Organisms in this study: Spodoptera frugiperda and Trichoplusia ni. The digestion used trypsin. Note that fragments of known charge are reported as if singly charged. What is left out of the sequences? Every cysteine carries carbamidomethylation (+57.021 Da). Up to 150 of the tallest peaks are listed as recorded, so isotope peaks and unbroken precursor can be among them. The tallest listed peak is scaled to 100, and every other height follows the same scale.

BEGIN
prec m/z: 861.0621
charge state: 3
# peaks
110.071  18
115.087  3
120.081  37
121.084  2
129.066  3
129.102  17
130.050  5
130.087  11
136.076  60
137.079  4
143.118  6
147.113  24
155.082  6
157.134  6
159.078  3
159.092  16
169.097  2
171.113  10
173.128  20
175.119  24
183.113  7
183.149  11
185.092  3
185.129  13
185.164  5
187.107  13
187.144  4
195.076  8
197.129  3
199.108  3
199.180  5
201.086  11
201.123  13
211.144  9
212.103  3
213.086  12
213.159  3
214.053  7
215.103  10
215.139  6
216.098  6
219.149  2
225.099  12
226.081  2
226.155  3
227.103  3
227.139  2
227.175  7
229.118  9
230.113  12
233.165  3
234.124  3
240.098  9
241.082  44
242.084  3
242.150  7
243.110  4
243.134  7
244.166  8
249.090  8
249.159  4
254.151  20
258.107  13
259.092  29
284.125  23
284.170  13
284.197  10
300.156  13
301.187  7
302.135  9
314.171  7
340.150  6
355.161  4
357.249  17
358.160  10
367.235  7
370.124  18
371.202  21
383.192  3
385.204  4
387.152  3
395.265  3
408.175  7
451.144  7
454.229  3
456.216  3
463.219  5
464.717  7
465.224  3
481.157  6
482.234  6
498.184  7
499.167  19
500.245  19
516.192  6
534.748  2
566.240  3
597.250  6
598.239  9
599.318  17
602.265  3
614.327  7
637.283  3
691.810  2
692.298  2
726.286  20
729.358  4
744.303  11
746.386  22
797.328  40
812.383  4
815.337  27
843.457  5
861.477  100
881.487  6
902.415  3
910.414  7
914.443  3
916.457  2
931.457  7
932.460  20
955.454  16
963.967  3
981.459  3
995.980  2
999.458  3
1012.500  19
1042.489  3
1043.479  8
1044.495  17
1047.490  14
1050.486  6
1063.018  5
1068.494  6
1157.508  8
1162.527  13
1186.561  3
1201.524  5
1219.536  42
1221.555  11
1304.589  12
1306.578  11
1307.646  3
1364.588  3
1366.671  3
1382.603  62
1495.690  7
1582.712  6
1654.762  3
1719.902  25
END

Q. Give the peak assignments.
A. 110.071 -> immonium H; 120.081 -> immonium F; 121.084 -> immonium F iso1; 129.102 -> y1-H2O; 130.087 -> y1-NH3; 136.076 -> immonium Y; 137.079 -> immonium Y iso1; 147.113 -> y1; 157.134 -> internal AL-CO; 159.078 -> internal AS; 159.092 -> immonium W; 173.128 -> internal SI-CO; 183.113 -> internal SI-H2O; 185.129 -> internal AL; 201.086 -> internal EA; 201.123 -> internal SI; 225.099 -> internal SH; 229.118 -> internal EV; 230.113 -> a2; 240.098 -> b2-H2O; 241.082 -> b2-NH3; 242.084 -> b2-NH3 iso1; 258.107 -> b2; 259.092 -> internal EE; 284.170 -> y2; 300.156 -> y5(2+); 314.171 -> internal EAL; 340.150 -> internal EEV-H2O; 358.160 -> internal EEV; 370.124 -> b3-NH3; 371.202 -> y3; 385.204 -> internal EALA; 387.152 -> b3; 451.144 -> internal YGDD; 463.219 -> internal FVES; 482.234 -> y4-H2O; 498.184 -> b4-H2O; 499.167 -> b4-NH3; 500.245 -> y4; 516.192 -> b4; 597.250 -> b5-H2O; 598.239 -> b5-NH3; 599.318 -> y5; 691.810 -> y11(2+); 726.286 -> b6-H2O; 729.358 -> y6-NH3; 744.303 -> b6; 746.386 -> y6; 797.328 -> b7-H2O; 815.337 -> b7; 910.414 -> b8-H2O; 914.443 -> y7-H2O; 932.460 -> y7; 981.459 -> b9-H2O; 999.458 -> b9; 1047.490 -> y8; 1068.494 -> b10-H2O; 1162.527 -> y9; 1201.524 -> y10-H2O; 1219.536 -> y10; 1364.588 -> y11-H2O; 1382.603 -> y11; 1495.690 -> y12; 1582.712 -> y13

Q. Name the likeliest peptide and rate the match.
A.
#1 QEEEVEALASIYGDDWFVESHK | 99%

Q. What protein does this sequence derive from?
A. Protein IMPACT-like (LOC118279371, A0A9R0EZ30, Spodoptera frugiperda), residues 9 to 30.

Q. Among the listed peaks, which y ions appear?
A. y1, y2, y3, y4, y5, y6, y7, y8, y9, y10, y11, y12 and y13.

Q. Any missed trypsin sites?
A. Missed cleavages: none.